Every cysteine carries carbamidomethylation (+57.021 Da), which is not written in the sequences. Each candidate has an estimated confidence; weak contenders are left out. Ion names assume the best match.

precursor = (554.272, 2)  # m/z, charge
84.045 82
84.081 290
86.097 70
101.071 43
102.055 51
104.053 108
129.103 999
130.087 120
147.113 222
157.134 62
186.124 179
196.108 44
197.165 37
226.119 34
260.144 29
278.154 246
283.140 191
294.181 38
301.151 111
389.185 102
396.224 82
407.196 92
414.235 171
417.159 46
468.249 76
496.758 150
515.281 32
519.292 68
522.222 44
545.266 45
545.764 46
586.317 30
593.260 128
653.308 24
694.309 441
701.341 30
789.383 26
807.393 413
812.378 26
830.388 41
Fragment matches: y1-H2O at 129.103, y6 at 694.309, y7 at 807.393, imm. K-NH3 at 84.081, y2 at 278.154, y1 at 147.113, b3-H2O at 283.140, int GK at 186.124, b4 at 414.235, y9(2+) at 496.758, y5 at 593.260, y1-NH3 at 130.087, b3 at 301.151, imm. M at 104.053, y3-H2O at 389.185, y3 at 407.196, imm. E-H2O at 84.045, b4-H2O at 396.224, y8(2+) at 468.249, imm. L/I at 86.097, imm. E at 102.055, int TADE at 417.159, precursor-NH3(2+) at 545.764, precursor-H2O(2+) at 545.266, y4 at 522.222, b8 at 830.388, b5 at 515.281, b6 at 586.317, b7 at 701.341, y2-H2O at 260.144, y7-H2O at 789.383, b8-H2O at 812.378
Best match: DGKLTADEMK [0.99]
Mods: none; Intensity explained: 93%; Bonds covered: 9 of 9; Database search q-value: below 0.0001; Residues the ladder does not order: none

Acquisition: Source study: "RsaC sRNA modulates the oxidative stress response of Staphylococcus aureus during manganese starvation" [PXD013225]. In terms of species, the sample is from Staphylococcus aureus. Sample details: material: cytoplasmic proteins; method: label-free nanoLC-MS/MS. For digestion, trypsin was used.